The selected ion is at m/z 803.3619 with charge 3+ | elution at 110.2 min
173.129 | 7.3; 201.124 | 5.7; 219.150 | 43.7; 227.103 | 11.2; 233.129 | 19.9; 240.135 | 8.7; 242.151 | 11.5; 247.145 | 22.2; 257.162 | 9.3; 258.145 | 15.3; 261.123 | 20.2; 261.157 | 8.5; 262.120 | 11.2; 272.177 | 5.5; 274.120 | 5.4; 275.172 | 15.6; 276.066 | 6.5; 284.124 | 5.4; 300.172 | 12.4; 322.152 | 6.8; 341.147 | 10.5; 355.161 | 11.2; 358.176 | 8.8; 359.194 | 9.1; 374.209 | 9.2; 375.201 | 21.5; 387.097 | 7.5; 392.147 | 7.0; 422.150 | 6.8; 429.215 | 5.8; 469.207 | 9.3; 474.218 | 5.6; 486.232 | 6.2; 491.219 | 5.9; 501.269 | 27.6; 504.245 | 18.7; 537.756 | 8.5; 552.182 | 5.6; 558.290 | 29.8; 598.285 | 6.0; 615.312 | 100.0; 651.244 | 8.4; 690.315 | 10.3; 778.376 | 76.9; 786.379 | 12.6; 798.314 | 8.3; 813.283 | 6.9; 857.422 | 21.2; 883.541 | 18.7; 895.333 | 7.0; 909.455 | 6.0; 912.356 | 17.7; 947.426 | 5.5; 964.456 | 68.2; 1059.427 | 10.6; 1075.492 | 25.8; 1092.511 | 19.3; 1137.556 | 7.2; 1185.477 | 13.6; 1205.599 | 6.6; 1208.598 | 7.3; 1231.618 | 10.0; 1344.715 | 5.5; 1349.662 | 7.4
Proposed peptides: {"VFEDC(cam)FNFGSLQWYGGPEQK": 0.99}
Modifications: carbamidomethylation on C5; Precursor mass error: +2.5 ppm; Share of listed intensity explained: 71%
Matched peaks:
173.129 | 7.3 internal SL-28; 201.124 | 5.7 internal SL; 219.150 | 43.7 a2; 227.103 | 11.2 internal PE; 233.129 | 19.9 n/a; 240.135 | 8.7 n/a; 242.151 | 11.5 internal LQ; 247.145 | 22.2 b2; 257.162 | 9.3 y2-18; 258.145 | 15.3 y2-17; 261.123 | 20.2 n/a; 261.157 | 8.5 n/a; 262.120 | 11.2 internal FN; 272.177 | 5.5 n/a; 274.120 | 5.4 n/a; 275.172 | 15.6 y2; 276.066 | 6.5 internal DC(cam); 284.124 | 5.4 internal GPE; 300.172 | 12.4 n/a; 322.152 | 6.8 n/a; 341.147 | 10.5 internal GGPE; 355.161 | 11.2 internal PEQ; 358.176 | 8.8 b3-18; 359.194 | 9.1 n/a; 374.209 | 9.2 n/a; 375.201 | 21.5 n/a; 387.097 | 7.5 n/a; 392.147 | 7.0 internal FED; 422.150 | 6.8 internal C(cam)FN; 429.215 | 5.8 n/a; 469.207 | 9.3 n/a; 474.218 | 5.6 y8-17^2; 486.232 | 6.2 n/a; 491.219 | 5.9 b4; 501.269 | 27.6 y4; 504.245 | 18.7 n/a; 537.756 | 8.5 y9-18^2; 552.182 | 5.6 internal FEDC(cam); 558.290 | 29.8 y5; 598.285 | 6.0 y6-17; 615.312 | 100.0 y6; 651.244 | 8.4 b5; 690.315 | 10.3 n/a; 778.376 | 76.9 y7; 786.379 | 12.6 n/a; 798.314 | 8.3 b6; 813.283 | 6.9 n/a; 857.422 | 21.2 n/a; 883.541 | 18.7 n/a; 895.333 | 7.0 b7-17; 909.455 | 6.0 n/a; 912.356 | 17.7 b7; 947.426 | 5.5 y8-17; 964.456 | 68.2 y8; 1059.427 | 10.6 b8; 1075.492 | 25.8 y9-17; 1092.511 | 19.3 y9; 1137.556 | 7.2 n/a; 1185.477 | 13.6 b10-18; 1205.599 | 6.6 y10; 1208.598 | 7.3 n/a; 1231.618 | 10.0 n/a; 1344.715 | 5.5 n/a; 1349.662 | 7.4 y12

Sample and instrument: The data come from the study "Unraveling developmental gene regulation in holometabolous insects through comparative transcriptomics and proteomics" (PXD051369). Sample organism: Bombyx mori. Sample conditions: material: whole animal; time: pupa, day 3 post-pupation; stage: pupa. Proteins were digested with trypsin. The instrument was Orbitrap Exploris 480, and the fragmentation method was HCD.